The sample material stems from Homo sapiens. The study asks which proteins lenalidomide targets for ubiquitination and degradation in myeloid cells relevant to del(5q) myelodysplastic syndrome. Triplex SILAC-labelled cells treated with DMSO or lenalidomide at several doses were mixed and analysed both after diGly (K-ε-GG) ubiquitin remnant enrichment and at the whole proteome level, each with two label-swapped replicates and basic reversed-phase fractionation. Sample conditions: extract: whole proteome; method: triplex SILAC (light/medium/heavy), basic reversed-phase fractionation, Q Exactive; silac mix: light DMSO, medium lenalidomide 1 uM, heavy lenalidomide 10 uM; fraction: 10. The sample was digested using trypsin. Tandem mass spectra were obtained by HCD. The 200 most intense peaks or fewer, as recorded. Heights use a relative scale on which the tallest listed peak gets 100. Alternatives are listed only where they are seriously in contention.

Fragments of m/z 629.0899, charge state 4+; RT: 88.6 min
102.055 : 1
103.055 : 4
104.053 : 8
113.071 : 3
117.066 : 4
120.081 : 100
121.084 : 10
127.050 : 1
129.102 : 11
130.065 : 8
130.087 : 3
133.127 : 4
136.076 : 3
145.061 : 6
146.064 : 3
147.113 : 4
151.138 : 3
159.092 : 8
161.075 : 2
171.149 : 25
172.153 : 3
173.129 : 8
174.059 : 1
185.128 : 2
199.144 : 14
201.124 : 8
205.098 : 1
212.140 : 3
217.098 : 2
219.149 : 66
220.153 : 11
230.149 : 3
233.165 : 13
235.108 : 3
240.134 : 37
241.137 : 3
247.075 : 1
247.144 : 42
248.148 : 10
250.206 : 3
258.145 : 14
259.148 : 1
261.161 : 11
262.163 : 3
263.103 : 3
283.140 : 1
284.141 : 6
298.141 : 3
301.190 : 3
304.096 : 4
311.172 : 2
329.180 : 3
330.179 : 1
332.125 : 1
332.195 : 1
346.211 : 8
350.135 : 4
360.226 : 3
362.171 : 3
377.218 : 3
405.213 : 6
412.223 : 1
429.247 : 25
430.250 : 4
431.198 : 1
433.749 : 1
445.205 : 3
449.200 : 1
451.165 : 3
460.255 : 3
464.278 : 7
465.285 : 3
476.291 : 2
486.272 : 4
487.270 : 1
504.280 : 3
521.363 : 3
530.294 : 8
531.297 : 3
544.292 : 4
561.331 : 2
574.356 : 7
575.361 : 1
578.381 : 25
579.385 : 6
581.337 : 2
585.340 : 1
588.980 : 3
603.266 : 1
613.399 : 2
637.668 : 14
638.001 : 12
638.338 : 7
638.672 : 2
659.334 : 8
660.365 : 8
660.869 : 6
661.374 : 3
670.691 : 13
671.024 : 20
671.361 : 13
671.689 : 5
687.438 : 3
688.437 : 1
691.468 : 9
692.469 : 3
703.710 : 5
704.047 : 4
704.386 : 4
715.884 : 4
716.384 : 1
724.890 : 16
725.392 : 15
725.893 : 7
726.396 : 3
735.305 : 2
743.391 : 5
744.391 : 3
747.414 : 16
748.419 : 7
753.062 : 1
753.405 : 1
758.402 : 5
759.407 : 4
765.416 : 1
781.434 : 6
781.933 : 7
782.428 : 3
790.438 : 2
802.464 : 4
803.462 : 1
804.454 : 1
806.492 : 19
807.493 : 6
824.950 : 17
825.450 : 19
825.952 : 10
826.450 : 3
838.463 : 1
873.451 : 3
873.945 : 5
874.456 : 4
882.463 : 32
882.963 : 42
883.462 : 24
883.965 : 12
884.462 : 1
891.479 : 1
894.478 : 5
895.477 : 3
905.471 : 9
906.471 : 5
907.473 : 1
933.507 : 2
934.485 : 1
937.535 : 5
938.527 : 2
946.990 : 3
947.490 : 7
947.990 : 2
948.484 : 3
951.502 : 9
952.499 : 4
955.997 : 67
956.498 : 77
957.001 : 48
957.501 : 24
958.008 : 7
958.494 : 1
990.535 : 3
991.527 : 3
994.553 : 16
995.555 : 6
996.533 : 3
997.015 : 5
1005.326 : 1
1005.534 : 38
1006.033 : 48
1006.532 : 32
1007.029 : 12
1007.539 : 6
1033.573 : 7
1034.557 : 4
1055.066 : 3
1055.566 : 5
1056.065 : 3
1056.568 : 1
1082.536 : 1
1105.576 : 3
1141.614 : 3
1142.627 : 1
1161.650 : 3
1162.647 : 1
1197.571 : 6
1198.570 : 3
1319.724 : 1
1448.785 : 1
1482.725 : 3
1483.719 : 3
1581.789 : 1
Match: GSIFVVFDSIESAKKFVETPGQK [near certain]
Modifications: none; Molecular formula: C116H181N27O35; Source protein: Lupus La protein (SSB, P05455); Position in protein: 152-174
Peaks accounted for: 147.113 is y1; 332.195 is y3; 429.247 is y4; 530.294 is y5; 659.334 is y6; 758.402 is y7; 905.471 is y8; 1033.573 is y9; 581.337 is y10²⁺; 1319.724 is y12; 660.365 is y12²⁺; 1448.785 is y13; 724.890 is y13²⁺; 781.434 is y14²⁺; 824.950 is y15²⁺; 882.463 is y16²⁺; 955.997 is y17²⁺; 637.668 is y17³⁺; 1005.534 is y18²⁺; 670.691 is y18³⁺; 1055.066 is y19²⁺; 703.710 is y19³⁺; 790.438 is y21³⁺; 145.061 is b2; 258.145 is b3; 405.213 is b4; 504.280 is b5; 129.102 is y1-H2O; 130.087 is y1-NH3; 412.223 is y4-NH3; 715.884 is y13-H2O²⁺; 873.451 is y16-H2O²⁺; 873.945 is y16-NH3²⁺; 946.990 is y17-H2O²⁺; 947.490 is y17-NH3²⁺; 996.533 is y18-H2O²⁺; 997.015 is y18-NH3²⁺; 127.050 is b2-H2O; 240.134 is b3-H2O; 486.272 is b5-H2O; 585.340 is b6-H2O; 117.066 is a2; 230.149 is a3; 377.218 is a4; 476.291 is a5; 171.149 is int(VV-CO); 173.129 is int(SI-CO); 199.144 is int(VV); 201.124 is int(SI); 219.149 is int(FV-CO); 233.165 is int(IF-CO); 235.108 is int(FD-CO); 247.144 is int(FV); 261.161 is int(IF); 263.103 is int(FD); 283.140 is int(PGQ); 332.125 is int(FDS-H2O); 346.211 is int(FVV); 350.135 is int(FDS); 360.226 is int(IFV); 362.171 is int(VFD); 449.200 is int(VFDS); 102.055 is E immonium; 120.081 is F immonium; 121.084 is F immonium 13C; 172.153 is int(VV-CO) 13C; 220.153 is int(FV-CO) 13C; 241.137 is b3-H2O 13C; 248.148 is int(FV) 13C; 259.148 is b3 13C; 262.163 is int(IF) 13C; 430.250 is y4 13C; 487.270 is b5-H2O 13C; 531.297 is y5 13C; 638.001 is y17³⁺ 13C; 638.338 is y17³⁺ 13C2; 638.672 is y17³⁺ 13C3; 660.869 is y12²⁺ 13C; 661.374 is y12²⁺ 13C2; 671.024 is y18³⁺ 13C; 671.361 is y18³⁺ 13C2; 704.047 is y19³⁺ 13C; 704.386 is y19³⁺ 13C2; 716.384 is y13-H2O²⁺ 13C; 725.392 is y13²⁺ 13C; 725.893 is y13²⁺ 13C2; 726.396 is y13²⁺ 13C3; 759.407 is y7 13C; 781.933 is y14²⁺ 13C; 825.450 is y15²⁺ 13C; 825.952 is y15²⁺ 13C2; 826.450 is y15²⁺ 13C3; 882.963 is y16²⁺ 13C; 883.462 is y16²⁺ 13C2; 883.965 is y16²⁺ 13C3; 906.471 is y8 13C; 907.473 is y8 13C2; 947.990 is y17-NH3²⁺ 13C; 948.484 is y17-NH3²⁺ 13C2; 956.498 is y17²⁺ 13C; 957.001 is y17²⁺ 13C2; 957.501 is y17²⁺ 13C3; 1006.033 is y18²⁺ 13C; 1006.532 is y18²⁺ 13C2; 1007.029 is y18²⁺ 13C3; 1055.566 is y19²⁺ 13C; 1056.065 is y19²⁺ 13C2; 1056.568 is y19²⁺ 13C3